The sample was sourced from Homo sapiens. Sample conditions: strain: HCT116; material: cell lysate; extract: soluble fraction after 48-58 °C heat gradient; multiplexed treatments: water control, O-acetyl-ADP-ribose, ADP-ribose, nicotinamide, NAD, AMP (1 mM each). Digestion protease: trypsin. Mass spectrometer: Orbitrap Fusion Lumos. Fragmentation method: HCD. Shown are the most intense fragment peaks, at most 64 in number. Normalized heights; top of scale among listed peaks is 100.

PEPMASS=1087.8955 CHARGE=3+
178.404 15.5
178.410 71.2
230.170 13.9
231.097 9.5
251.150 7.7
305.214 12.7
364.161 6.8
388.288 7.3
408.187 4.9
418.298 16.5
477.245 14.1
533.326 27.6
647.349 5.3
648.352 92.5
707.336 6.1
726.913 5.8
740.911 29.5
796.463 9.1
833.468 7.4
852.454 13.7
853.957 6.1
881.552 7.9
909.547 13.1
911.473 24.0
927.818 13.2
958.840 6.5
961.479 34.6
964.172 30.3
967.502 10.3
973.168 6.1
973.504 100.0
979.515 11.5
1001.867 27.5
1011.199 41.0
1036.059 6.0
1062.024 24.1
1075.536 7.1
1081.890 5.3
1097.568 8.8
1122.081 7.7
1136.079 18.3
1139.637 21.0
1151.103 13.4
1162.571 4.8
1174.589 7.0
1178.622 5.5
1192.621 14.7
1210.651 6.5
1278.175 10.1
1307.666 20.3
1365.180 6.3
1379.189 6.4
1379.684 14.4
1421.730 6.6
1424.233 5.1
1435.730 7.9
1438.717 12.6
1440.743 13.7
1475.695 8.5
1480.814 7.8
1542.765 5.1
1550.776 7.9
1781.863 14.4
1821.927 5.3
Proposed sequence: (tmtpro)-IDDPTDSK(tmtpro)PEDWDK(tmtpro)PEHIPD
Confidence: secure
Molecular formula: C126[13C]21H224N28[15N]6O48 | Monoisotopic mass: 3260.6659 Da | Mass error: -0.4 ppm | Share of listed intensity explained: 44% | Bond coverage: 10 of 19 | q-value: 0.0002 | Neutral mass: 3260.665 Da | Peptide ends: one end was not made by the enzyme
Peak annotations: 231.097 = y2, 707.336 = y6, 1139.637 = y7, 1440.743 = y9, 1781.863 = y12, 1151.103 = y14(2+), 1307.666 = y17(2+), 1365.180 = y18(2+), 418.298 = b1, 533.326 = b2, 648.352 = b3, 961.479 = b6, 1480.814 = b8, 740.911 = b8(2+), 853.957 = b10(2+), 1821.927 = b11, 911.473 = b11(2+), 1062.024 = b13(2+), 1278.175 = b14(2+), 1081.890 = prec-H2O(3+), 364.161 = PEH internal, 477.245 = PEHI internal, 796.463 = K(tmtpro)PEH internal, 833.468 = PTDSK(tmtpro) internal, 1075.536 = PEDWDK(tmtpro) internal, 305.214 = tag ion